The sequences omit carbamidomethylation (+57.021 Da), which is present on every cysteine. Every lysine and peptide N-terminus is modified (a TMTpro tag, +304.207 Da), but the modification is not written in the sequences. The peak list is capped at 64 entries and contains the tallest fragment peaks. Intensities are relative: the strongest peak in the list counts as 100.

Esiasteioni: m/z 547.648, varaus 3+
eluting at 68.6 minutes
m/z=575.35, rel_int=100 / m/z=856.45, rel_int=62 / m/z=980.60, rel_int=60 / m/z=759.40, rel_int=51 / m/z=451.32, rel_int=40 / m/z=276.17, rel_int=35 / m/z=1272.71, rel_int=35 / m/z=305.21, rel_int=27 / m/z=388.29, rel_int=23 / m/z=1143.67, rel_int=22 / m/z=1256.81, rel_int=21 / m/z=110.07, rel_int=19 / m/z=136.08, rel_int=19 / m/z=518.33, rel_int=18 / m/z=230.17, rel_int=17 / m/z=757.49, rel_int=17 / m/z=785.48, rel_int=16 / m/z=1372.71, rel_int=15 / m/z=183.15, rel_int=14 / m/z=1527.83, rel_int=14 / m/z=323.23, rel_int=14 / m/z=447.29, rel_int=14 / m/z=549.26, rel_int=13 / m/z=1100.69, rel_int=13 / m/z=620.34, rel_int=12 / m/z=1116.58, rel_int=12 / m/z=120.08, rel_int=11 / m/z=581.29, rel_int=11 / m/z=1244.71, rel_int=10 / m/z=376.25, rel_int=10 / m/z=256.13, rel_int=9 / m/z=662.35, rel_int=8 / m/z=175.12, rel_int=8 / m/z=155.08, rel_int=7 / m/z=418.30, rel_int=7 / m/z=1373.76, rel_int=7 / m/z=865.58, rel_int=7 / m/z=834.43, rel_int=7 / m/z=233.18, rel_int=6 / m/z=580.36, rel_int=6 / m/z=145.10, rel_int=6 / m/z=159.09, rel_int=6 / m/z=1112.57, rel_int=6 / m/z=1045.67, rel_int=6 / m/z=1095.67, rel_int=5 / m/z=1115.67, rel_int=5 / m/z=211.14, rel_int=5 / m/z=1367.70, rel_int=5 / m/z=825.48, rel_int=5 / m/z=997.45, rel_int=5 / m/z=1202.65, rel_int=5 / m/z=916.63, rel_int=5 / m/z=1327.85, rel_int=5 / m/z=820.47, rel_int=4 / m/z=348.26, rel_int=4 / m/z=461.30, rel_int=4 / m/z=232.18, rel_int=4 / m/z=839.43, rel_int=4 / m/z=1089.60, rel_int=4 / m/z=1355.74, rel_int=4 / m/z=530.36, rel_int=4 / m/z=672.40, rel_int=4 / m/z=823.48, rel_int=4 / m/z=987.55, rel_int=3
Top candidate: AAAGPLPPISADTR
Confidence: 99%
Modified residues: only the fixed ones
Formula: C66[13C]7H122N18[15N]2O22
Matched intensity: 43%
Cleavages seen: 11 of 13
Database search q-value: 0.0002
Protein: Protein piccolo (Pclo, Q9JKS6)
Measured neutral mass: 1639.922 Da
Ion assignments:
175.12 → y1
276.17 → y2
549.26 → y5
662.35 → y6
759.40 → y7
856.45 → y8
376.25 → b1
447.29 → b2
518.33 → b3
575.35 → b4
672.40 → b5
785.48 → b6
839.43 → y8-NH3
348.26 → a1
757.49 → a6
581.29 → internal PPISAD
305.21 → cleaved tag

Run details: The specimen is from Rattus norvegicus. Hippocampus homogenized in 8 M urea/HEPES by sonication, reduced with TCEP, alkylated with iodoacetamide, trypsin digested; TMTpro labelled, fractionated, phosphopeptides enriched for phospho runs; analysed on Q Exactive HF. Sample details: material: hippocampus; time: young adult (8 weeks old at start); tmt mix: ethanol gavage and water gavage rats; fraction: 2. The digestion used trypsin. Instrument used: Q Exactive HF.